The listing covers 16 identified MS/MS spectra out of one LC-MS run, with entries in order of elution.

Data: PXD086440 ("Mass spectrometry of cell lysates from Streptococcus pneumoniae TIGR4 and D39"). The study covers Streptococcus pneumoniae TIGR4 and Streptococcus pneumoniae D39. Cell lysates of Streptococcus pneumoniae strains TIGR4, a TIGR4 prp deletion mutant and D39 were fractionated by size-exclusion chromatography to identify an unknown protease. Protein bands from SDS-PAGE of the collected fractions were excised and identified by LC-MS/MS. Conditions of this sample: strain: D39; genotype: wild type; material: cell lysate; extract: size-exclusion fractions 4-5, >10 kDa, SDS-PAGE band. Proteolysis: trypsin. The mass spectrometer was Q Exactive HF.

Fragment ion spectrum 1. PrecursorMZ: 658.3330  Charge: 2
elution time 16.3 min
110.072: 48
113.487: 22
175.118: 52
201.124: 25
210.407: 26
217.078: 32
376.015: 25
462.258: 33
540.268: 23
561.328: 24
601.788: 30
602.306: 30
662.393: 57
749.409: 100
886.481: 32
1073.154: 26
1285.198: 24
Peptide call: ISNDHSTVSTVR (confidence 99%)
Modified residues: none | Theoretical neutral mass: 1314.6528 Da | Observed mass: 1314.651 Da
Peak identities:
Imm-H 110.072
y1 175.118
b2 201.124
y4 462.258
y5 561.328
y11^2+ 601.788
y6 662.393
y7 749.409
y8 886.481

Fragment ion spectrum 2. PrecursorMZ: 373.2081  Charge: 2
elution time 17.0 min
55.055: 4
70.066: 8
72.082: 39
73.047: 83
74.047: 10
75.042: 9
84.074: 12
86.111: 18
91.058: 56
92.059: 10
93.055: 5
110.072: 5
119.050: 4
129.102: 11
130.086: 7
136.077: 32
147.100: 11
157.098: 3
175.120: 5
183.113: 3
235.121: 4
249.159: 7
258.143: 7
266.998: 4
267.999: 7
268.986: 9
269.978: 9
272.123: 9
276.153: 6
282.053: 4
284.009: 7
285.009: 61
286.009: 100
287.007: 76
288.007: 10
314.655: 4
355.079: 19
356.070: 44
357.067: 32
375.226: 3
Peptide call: VGDVVEK (confidence 90%)
Modified residues: none | Theoretical neutral mass: 744.4018 Da | Observed mass: 744.402 Da
Peak identities:
Imm-V 72.082
a2 129.102
y1-17 130.086
b2 157.098
y2-18 258.143
b3 272.123
y2 276.153
y3 375.226

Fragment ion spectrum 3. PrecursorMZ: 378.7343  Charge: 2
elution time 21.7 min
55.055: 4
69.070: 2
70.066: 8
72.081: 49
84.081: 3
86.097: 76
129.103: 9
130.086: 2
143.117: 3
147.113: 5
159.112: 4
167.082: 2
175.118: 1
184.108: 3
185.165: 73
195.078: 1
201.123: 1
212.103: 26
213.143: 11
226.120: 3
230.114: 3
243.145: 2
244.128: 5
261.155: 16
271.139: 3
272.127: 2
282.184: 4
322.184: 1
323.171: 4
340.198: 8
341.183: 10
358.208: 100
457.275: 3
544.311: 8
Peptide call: VISVPNK (confidence 99%)
Modified residues: none | Theoretical neutral mass: 755.4541 Da | Observed mass: 755.454 Da
Peak identities:
Imm-P 70.066
Imm-V 72.081
Imm-K-17 84.081
Imm-L/I 86.097
y1-18 129.103
y1-17 130.086
y1 147.113
int PN-28 184.108
a2 185.165
int IS 201.123
int PN 212.103
y2-18 243.145
y2-17 244.128
y2 261.155
b3-18 282.184
y3-18 340.198
y3-17 341.183
y3 358.208
y4 457.275
y5 544.311

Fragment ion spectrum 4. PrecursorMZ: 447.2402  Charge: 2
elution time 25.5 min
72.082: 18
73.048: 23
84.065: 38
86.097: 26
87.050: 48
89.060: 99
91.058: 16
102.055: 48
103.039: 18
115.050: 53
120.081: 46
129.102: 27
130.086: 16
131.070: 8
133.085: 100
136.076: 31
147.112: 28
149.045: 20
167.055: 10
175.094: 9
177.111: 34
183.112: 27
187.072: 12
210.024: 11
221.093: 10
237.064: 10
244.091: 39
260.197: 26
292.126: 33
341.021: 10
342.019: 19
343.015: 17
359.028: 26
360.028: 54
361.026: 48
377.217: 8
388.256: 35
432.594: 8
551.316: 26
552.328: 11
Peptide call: GGEVYGAIK (confidence 99%)
Modified residues: none | Theoretical neutral mass: 892.4654 Da | Observed mass: 892.466 Da
Peak identities:
Imm-V 72.082
Imm-L/I 86.097
Imm-E 102.055
b2 115.050
y1-18 129.102
y1-17 130.086
Imm-Y 136.076
y1 147.112
b3 244.091
y2 260.197
int YGA 292.126
y4 388.256
y5 551.316

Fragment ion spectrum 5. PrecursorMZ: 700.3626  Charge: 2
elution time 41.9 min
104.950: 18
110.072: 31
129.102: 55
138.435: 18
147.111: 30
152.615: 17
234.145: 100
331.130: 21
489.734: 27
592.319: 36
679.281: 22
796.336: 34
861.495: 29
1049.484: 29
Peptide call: TDGGAHSAVVTAVSK (confidence 90%)
Modified residues: none | Theoretical neutral mass: 1398.7103 Da | Observed mass: 1398.711 Da
Peak identities:
Imm-H 110.072
y1-18 129.102
y1 147.111
y2 234.145
b4 331.130
b11-18^2+ 489.734
y13^2+ 592.319
b8-18 679.281
b9 796.336
y9 861.495
b12-18 1049.484

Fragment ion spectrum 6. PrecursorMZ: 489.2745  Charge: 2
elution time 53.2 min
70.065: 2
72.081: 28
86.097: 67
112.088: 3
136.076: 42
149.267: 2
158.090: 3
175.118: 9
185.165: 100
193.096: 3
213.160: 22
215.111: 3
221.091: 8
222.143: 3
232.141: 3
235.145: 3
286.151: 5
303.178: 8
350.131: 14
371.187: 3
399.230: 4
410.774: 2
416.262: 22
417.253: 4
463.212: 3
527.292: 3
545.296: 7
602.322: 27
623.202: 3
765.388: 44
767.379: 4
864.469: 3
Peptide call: LVYGELAGR (confidence 99%)
Modified residues: none | Theoretical neutral mass: 976.5342 Da | Observed mass: 976.534 Da
Peak identities:
Imm-V 72.081
Imm-L/I 86.097
Imm-R-17 112.088
Imm-Y 136.076
y1-17 158.090
y1 175.118
a2 185.165
int YG-28 193.096
b2 213.160
y2-17 215.111
int YG 221.091
y2 232.141
y3-17 286.151
y3 303.178
y4-17 399.230
y4 416.262
y5-18 527.292
y5 545.296
y6 602.322
y7 765.388
y8 864.469

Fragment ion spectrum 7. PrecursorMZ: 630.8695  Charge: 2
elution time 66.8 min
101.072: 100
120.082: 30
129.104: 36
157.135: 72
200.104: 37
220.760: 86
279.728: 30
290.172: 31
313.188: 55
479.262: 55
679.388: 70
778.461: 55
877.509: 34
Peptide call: LAQAVVSINAFK (confidence 90%)
Modified residues: none | Theoretical neutral mass: 1259.7238 Da | Observed mass: 1259.724 Da
Peak identities:
Imm-Q 101.072
Imm-F 120.082
y1-18 129.104
a2 157.135
int AQ 200.104
b3 313.188
y4 479.262
y6 679.388
y8 877.509

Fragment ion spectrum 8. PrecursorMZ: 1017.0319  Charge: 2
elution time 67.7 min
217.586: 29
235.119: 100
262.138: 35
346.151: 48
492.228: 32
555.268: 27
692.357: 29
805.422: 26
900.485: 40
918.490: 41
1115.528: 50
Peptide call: HPETGAVIIGPNELITEDK (confidence 90%)
Modified residues: none | Theoretical neutral mass: 2032.0477 Da | Observed mass: 2032.049 Da
Peak identities:
b2 235.119
y2 262.138
b3-18 346.151
y4 492.228
b8 805.422
b9-18 900.485
b9 918.490

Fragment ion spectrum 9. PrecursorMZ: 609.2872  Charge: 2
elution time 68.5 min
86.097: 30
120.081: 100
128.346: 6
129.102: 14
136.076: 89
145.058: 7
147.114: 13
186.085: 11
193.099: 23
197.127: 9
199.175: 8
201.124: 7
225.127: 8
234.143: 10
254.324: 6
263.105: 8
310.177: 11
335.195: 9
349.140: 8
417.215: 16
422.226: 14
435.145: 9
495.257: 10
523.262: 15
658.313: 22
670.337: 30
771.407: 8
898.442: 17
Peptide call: DGFDLFTSTSK (confidence 99%)
Modified residues: none | Theoretical neutral mass: 1216.5612 Da | Observed mass: 1216.560 Da
Peak identities:
Imm-L/I 86.097
Imm-F 120.081
y1-18 129.102
a2 145.058
y1 147.114
y2 234.143
y3 335.195
y4 422.226
b4 435.145
y5 523.262
y6 670.337
y8 898.442

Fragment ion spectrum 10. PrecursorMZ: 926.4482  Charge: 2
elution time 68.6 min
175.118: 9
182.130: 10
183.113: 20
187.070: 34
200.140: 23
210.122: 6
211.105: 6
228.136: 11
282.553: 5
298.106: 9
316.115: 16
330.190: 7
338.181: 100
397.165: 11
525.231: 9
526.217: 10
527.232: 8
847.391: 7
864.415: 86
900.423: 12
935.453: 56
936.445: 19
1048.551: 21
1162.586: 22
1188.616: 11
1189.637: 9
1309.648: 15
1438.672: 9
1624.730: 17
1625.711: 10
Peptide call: QVGEEFNLAPNSLDYR (confidence 99%)
Modified residues: none | Theoretical neutral mass: 1850.8799 Da | Observed mass: 1850.882 Da
Peak identities:
y1 175.118
int GE 187.070
a2 200.140
b2-18 210.122
b2-17 211.105
b2 228.136
int GEE 316.115
y2 338.181
b4-17 397.165
b5-18 525.231
b5-17 526.217
y7-17 847.391
y7 864.415
b8-17 900.423
y8 935.453
y9 1048.551
y10 1162.586
y11 1309.648
y12 1438.672
y14 1624.730

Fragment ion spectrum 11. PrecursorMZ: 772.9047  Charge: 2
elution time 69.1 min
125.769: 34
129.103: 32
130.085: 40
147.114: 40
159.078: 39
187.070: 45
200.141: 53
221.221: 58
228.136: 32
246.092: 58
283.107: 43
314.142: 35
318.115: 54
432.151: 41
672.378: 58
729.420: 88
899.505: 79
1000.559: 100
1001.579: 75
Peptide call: DAMNITGLGPSIVEK (confidence 99%)
Modified residues: none | Theoretical neutral mass: 1543.7916 Da | Observed mass: 1543.795 Da
Peak identities:
y1-17 130.085
y1 147.114
a2 159.078
b2 187.070
b3 318.115
b4 432.151
y6 672.378
y7 729.420
y9 899.505
y10 1000.559

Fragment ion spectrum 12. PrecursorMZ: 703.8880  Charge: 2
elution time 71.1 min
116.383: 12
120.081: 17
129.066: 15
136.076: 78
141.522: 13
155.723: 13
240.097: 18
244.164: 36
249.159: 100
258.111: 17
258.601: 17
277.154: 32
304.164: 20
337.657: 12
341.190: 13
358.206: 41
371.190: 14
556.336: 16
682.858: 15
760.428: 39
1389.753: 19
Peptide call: YLEQLGFVVNPK (confidence 90%)
Modified residues: none | Theoretical neutral mass: 1405.7606 Da | Observed mass: 1405.761 Da
Peak identities:
Imm-F 120.081
Imm-Y 136.076
y2 244.164
a2 249.159
b2 277.154
int GFV 304.164
y3 358.206
int LEQ 371.190
y5 556.336
y7 760.428

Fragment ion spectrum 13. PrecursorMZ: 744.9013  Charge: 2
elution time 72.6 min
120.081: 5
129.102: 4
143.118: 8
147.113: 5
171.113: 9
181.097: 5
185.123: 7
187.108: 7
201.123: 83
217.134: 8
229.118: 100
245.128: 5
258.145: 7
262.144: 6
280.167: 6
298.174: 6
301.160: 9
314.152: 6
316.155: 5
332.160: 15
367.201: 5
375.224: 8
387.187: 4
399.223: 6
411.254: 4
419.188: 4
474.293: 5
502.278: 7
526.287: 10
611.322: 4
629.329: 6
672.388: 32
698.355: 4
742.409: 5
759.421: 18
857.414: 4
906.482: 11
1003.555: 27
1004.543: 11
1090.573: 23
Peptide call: DLAVSPFSPTVLDK (confidence 99%)
Modified residues: none | Theoretical neutral mass: 1487.7872 Da | Observed mass: 1487.788 Da
Peak identities:
Imm-F 120.081
y1-18 129.102
int AV-28 143.118
y1 147.113
int AV 171.113
int VS 187.108
a2 201.123
int PF-28 217.134
b2 229.118
int PF 245.128
int AVS 258.145
y2 262.144
int PTV-18 280.167
int PTV 298.174
int SPF-18 314.152
int SPF 332.160
y3 375.224
b4 399.223
y4 474.293
y9^2+ 502.278
int PTVLD 526.287
int PFSPTV 629.329
y6 672.388
y7-17 742.409
y7 759.421
y8 906.482
y9 1003.555
y10 1090.573

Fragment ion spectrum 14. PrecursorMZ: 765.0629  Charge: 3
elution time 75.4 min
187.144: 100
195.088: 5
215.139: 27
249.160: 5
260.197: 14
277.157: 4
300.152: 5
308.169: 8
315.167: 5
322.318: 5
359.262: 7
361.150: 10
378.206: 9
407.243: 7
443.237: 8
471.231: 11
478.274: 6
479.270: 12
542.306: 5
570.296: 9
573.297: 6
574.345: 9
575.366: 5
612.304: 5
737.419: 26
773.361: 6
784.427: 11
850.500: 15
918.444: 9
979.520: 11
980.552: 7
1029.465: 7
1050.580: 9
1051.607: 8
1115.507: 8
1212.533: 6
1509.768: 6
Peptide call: TIYLGHVSDEQAEIYNTVLK (confidence 90%)
Modified residues: none | Theoretical neutral mass: 2292.1638 Da | Observed mass: 2292.167 Da
Peak identities:
a2 187.144
int GH 195.088
b2 215.139
y2 260.197
int LGH 308.169
int NTV 315.167
y3 359.262
b3 378.206
int LGHV 407.243
int YLGH 471.231
y5 574.345
y6 737.419
b7 784.427
y7 850.500
y9 1050.580
y13 1509.768

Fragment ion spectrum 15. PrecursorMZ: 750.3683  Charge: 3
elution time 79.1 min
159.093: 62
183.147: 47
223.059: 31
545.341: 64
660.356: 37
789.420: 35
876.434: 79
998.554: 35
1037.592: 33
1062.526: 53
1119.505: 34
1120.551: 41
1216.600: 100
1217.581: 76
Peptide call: C[Carbamidomethyl]KPIYEELPGWSEDITGVR (confidence 90%)
Modified residues: carbamidomethylation on C1 | Theoretical neutral mass: 2248.0834 Da | Observed mass: 2248.083 Da
Peak identities:
Imm-W 159.093
y5 545.341
y6 660.356
y7 789.420
y8 876.434
y9 1062.526
y11 1216.600

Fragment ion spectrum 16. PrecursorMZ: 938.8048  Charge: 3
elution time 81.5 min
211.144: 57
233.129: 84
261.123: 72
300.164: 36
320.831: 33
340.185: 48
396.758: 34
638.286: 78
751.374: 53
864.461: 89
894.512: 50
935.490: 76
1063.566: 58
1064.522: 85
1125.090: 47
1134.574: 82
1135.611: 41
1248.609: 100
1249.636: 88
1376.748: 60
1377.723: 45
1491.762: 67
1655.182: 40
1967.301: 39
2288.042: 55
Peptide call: YPLESVTTM[Oxidation]ATIDKNAQALLNEYGR (confidence 90%)
Modified residues: oxidation on M9 | Theoretical neutral mass: 2813.3906 Da | Observed mass: 2813.393 Da
Peak identities:
int PL 211.144
a2 233.129
b2 261.123
int PLE 340.185
y5 638.286
y6 751.374
y7 864.461
y8 935.490
y9 1063.566
y10 1134.574
y11 1248.609
y12 1376.748
y13 1491.762